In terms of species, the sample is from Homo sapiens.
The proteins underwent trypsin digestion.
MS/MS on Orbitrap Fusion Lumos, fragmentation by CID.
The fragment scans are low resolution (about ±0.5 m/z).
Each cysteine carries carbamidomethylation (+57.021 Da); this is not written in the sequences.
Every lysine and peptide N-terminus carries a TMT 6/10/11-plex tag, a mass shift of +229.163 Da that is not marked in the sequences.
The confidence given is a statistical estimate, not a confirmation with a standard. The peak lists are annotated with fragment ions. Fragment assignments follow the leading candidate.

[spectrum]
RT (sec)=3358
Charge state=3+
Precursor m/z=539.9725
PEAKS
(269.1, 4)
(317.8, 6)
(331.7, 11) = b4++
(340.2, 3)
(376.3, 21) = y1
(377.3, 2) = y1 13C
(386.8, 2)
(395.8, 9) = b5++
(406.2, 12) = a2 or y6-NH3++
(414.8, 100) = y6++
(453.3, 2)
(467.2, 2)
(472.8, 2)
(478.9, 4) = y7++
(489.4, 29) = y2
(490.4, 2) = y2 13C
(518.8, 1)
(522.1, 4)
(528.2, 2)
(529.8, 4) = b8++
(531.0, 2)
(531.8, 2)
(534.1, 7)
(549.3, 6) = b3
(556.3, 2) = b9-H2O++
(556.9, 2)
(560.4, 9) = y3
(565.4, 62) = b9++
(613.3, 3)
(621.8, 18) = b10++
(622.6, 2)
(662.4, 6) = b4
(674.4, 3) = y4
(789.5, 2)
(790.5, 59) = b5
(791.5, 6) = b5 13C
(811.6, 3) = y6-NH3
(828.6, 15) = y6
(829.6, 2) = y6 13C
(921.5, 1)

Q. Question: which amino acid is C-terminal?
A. K, lysine.

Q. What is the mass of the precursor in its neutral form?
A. 1616.896 Da, calculated as (m/z − 1.00728) × 3.

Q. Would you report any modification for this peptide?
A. Yes. What should be reported: oxidation on M2.

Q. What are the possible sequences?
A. GM(ox)DLQPGNALK (very high)

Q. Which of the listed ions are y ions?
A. y1, y2, y3, y4, y6 and y7.

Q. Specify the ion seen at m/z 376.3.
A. mz=376.3; ion=y1; description=the last residue (K), charge 1+